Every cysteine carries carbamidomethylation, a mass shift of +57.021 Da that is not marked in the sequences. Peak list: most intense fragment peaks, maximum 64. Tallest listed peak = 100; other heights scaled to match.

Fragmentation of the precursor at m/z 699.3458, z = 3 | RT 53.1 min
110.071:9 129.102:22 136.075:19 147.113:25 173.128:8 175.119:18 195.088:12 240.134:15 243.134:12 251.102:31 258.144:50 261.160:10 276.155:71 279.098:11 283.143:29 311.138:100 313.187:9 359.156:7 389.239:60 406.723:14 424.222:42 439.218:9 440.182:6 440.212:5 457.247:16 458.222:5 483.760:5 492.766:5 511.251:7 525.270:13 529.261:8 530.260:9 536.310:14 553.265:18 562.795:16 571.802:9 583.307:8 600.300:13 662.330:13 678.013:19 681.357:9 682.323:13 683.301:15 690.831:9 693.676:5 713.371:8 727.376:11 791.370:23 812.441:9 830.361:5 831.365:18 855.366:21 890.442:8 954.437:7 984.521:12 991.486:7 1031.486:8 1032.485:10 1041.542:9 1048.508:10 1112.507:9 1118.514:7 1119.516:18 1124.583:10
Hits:
1. KGHYLNVTAGTVEEM[Oxidation]M[Oxidation]KR	0.90
Molecular formula: C88H146N26O29S2 | Monoisotopic mass: 2095.0190 Da | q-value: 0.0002
Assigned peaks:
- 110.071: H immonium
- 136.075: Y immonium
- 175.119: y1
- 406.723: b7^2
- 457.247: b8^2
- 483.760: b9-H2O^2
- 492.766: b9^2
- 562.795: b11-H2O^2
- 571.802: b11^2
- 662.330: y5-CH4SO
- 678.013: parent-CH4SO^3
- 693.676: parent-NH3^3
- 713.371: b6
- 791.370: y6-CH4SO
- 812.441: b7
- 855.366: y6
- 890.442: y7-CH4SO
- 954.437: y7
- 984.521: b9
- 991.486: y8-CH4SO
- 1041.542: b10
- 1048.508: parent^2
- 1112.507: y9
- 1124.583: b11-H2O

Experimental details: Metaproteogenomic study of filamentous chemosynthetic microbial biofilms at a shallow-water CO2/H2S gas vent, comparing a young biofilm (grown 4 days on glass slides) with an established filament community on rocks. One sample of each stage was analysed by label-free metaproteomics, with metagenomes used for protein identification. Recorded for this sample: organism: microbial mat metagenome (Epsilon- and Gammaproteobacteria); material: filamentous microbial biofilm; setting: shallow-water marine gas vent, about 3 m depth; extract: total protein, Laemmli buffer and urea, in-gel trypsin digest; method: label-free nanoLC-MS/MS, C18, Q Exactive HF, data-dependent acquisition. The proteins underwent trypsin digestion.